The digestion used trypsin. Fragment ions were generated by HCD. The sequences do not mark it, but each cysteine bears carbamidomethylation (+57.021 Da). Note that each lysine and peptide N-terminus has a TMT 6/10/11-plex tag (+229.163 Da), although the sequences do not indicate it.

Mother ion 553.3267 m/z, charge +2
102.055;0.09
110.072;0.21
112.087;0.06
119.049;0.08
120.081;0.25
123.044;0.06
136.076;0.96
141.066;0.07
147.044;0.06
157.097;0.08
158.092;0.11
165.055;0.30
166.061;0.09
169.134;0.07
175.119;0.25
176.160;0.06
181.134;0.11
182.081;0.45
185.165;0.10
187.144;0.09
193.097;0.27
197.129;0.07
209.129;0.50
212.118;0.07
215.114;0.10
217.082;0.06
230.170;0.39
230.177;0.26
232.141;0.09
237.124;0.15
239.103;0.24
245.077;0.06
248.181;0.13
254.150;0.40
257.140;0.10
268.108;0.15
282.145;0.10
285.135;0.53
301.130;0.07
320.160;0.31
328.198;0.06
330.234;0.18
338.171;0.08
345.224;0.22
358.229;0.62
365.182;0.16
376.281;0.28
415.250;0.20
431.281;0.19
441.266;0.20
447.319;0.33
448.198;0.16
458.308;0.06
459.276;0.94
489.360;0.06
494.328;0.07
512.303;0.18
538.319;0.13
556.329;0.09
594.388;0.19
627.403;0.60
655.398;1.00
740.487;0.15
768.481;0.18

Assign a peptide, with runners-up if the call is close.
QTPVIVGY - 0.99

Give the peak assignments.
136.076 = imm Y, 182.081 = y1+, 230.170 = tag ion, 239.103 = y2+, 320.160 = y3-H2O+, 330.234 = a1+, 338.171 = y3+, 358.229 = b1+, 431.281 = a2+, 441.266 = b2-H2O+, 459.276 = b2+, 538.319 = b3-H2O+, 556.329 = b3+, 627.403 = a4+, 655.398 = b4+, 740.487 = a5+, 768.481 = b5+

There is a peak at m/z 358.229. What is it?
The ion b1+ accounts for m/z 358.229: the first residue (Q), charge 1+.